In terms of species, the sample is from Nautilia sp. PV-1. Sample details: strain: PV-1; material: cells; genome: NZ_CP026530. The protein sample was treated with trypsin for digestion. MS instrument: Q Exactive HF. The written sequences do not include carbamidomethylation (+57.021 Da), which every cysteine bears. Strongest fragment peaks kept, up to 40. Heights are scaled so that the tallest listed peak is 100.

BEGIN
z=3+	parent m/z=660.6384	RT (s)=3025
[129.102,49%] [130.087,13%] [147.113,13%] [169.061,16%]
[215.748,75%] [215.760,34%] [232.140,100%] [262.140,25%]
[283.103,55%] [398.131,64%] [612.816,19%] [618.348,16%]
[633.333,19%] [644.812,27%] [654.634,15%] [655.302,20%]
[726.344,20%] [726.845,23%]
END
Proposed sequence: EGNDLYHEM[Oxidation]KESGVLDK, 90%
PTMs: oxidation on M9 | Error: -0.4 ppm | Bonds covered: 5 of 16 | Source protein: ATP synthase subunit beta (atpD, B9L7Y7) | Neutral mass: 1978.893 Da | Order taken from the database: E1-L5, H7-E11, S12-L15
Matched peaks: 129.102 [y1-H2O], 130.087 [y1-NH3], 147.113 [y1], 169.061 [b2-H2O], 262.140 [y2], 283.103 [b3-H2O], 398.131 [b4-H2O], 612.816 [y11-CH4SO^2], 618.348 [y6], 644.812 [y11^2], 654.634 [prec-H2O^3], 726.344 [y12^2], 726.845 [y12^2 isotope]